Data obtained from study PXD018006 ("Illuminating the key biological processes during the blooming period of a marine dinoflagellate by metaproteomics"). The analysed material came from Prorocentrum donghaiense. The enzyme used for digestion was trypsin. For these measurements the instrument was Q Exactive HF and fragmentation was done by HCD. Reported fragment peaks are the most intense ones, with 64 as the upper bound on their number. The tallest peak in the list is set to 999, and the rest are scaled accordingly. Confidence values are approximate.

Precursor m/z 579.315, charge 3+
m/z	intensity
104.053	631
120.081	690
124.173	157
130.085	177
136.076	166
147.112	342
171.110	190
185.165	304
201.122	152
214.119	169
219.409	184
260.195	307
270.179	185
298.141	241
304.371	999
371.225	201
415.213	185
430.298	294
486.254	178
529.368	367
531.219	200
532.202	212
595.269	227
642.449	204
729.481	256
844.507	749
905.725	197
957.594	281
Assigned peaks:
* 104.053 = imm. M
* 120.081 = imm. F
* 130.085 = y1-NH3+
* 147.112 = y1+
* 171.110 = int VA
* 201.122 = int SL
* 260.195 = y2+
* 270.179 = int VAV
* 371.225 = int SLVA
* 415.213 = int VLDS
* 430.298 = y4+
* 529.368 = y5+
* 531.219 = b5-H2O+
* 532.202 = b5-NH3+
* 642.449 = y6+
* 729.481 = y7+
* 844.507 = y8+
* 957.594 = y9+
Sequences that fit:
  QGFDTMVLDSLVAVLK: 0.99
PTMs: none
Formula: C78H130N18O24S
Calculated monoisotopic mass: 1734.9226 Da
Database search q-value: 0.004
From protein: Uncharacterized protein (PCOR1329_LOCUS56221, A0ABN9VBA3)
Order taken from the database: Q1-V7, A13-V14